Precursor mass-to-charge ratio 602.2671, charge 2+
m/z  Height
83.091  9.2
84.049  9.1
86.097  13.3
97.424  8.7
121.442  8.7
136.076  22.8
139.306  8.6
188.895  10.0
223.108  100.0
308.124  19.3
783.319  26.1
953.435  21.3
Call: SYGIDNDTYR
Estimated probability: 90%
Other contenders: n/a
Modifications: none
Elemental formula: C51H74N14O20
Backbone bonds with an ion: 3 of 9
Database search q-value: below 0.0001
Species: Nitrososphaera viennensis
Order not shown by the fragments: S1-Y2, D5-R10
Peaks accounted for: L/I immonium (86.10), Y immonium (136.08), a2 (223.11), b3 (308.12), y6 (783.32), y8 (953.44)

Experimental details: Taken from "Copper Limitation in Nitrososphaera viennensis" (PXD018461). The sample material stems from Nitrososphaera viennensis EN76. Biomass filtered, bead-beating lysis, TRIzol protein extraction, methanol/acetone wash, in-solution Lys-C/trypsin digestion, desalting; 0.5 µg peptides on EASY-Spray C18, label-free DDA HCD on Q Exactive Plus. Sample details: strain: EN76; material: cells; treatment: copper limitation (TETA chelator); time: 13 days; extract: TRIzol protein extract. Protein digestion was performed with trypsin. Acquisition was done on Q Exactive Plus. Note that fragments of known charge are reported as if singly charged.